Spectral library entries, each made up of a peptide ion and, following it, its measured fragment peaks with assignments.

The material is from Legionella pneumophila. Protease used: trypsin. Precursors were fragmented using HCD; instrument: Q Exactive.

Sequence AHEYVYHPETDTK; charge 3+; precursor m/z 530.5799
101.071,30
101.108,38 "Imm-K"
110.072,999 "Imm-H"
129.102,539 "y1-18"
130.086,166 "y1-17"
136.076,151 "Imm-Y"
136.087,89
141.102,26
143.118,29
147.113,274 "y1"
164.082,31
166.061,147
175.119,38
181.108,266 "a2"
186.124,111
192.077,302
199.108,52 "PE-28 internal"
204.134,27
209.103,919 "b2"
210.025,25
212.139,35
212.614,72
212.622,106
212.628,57
212.632,51
212.637,38
227.103,146 "PE internal"
228.134,46
230.113,62
230.150,149 "y2-18"
231.134,45 "y2-17"
235.119,38 "HP internal"
235.144,50
240.134,26
247.108,38
248.160,926 "y2"
252.036,44
265.118,77 "EY-28 internal"
267.109,87 "HE internal"
273.134,41 "YH-28 internal"
285.134,29
293.113,101 "EY internal"
301.129,61 "YH internal"
302.359,83
302.370,45
320.136,52 "b3-18"
328.150,34 "PET internal"
338.146,235 "b3"
345.669,83 "y6^2"
363.187,31 "y3"
374.171,24 "EYV-18 internal"
392.181,51 "EYV internal"
400.197,41 "VYH internal"
402.198,32
414.198,31 "y7^2"
423.692,46
425.165,41
443.177,368 "PETD internal"
450.703,32 "b7^2"
464.235,103 "y4"
484.219,27
501.209,86 "b4"
526.214,31
535.265,30
544.224,37 "PETDT internal"
555.270,31
562.224,45
563.261,56 "YVYH internal"
572.283,51 "a5"
580.236,65
593.278,64 "y5"
600.277,199 "b5"
626.796,24 "y10^2"
636.270,94
646.299,24
654.270,42
664.309,47
671.789,78 "b11^2"
672.320,52 "y6-18"
674.293,46
682.312,30 "y11-18^2"
690.331,602 "y6"
692.304,152
728.304,25
735.346,40 "a6"
743.301,50
763.341,200 "b6"
770.404,24
809.379,37 "y7-18"
827.390,58 "y7"
829.363,56
832.427,65
842.368,40
846.378,59
872.403,26 "a7"
900.399,85 "b7"
990.452,81 "y8"
1005.431,107
1116.464,57
1134.474,169
Probability: 99%